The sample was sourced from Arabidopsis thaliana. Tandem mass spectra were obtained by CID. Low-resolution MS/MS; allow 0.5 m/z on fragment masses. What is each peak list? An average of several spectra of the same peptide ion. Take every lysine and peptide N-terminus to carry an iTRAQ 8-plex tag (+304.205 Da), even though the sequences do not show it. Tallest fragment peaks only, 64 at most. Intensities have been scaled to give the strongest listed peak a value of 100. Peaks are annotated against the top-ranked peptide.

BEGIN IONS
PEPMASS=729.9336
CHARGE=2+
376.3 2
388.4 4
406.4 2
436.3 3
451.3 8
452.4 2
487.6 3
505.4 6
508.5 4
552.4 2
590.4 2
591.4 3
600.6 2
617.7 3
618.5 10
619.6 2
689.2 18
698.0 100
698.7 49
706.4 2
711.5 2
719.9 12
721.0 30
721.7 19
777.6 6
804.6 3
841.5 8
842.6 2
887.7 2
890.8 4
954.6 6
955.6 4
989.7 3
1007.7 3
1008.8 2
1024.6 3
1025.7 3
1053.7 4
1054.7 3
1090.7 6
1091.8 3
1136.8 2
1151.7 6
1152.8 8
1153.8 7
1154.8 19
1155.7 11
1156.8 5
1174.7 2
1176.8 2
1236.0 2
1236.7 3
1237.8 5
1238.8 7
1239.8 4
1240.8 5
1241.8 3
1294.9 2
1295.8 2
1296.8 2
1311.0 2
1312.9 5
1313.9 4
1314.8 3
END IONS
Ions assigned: {"451.3": "y(1)", "508.5": "y(2)", "841.5": "y(4)", "954.6": "y(5)", "1053.7": "y(6)", "406.4": "b(1)", "505.4": "b(2)", "618.5": "b(3)", "804.6": "b(4)", "600.6": "b(3)-H2O", "590.4": "a(3)", "721.0": "p-H2O²⁺", "452.4": "y(1) isotope", "619.6": "b(3) isotope", "842.6": "y(4) isotope", "955.6": "y(5) isotope", "1054.7": "y(6) isotope"}
Peptide: TVIWM[Oxidation]GK (confidence 0.98)
Mods: oxidation on M5 | Intensity explained: 21% | Cleavages seen: 6 of 6 | Organism: Arabidopsis thaliana | Residues whose order the peaks leave open: none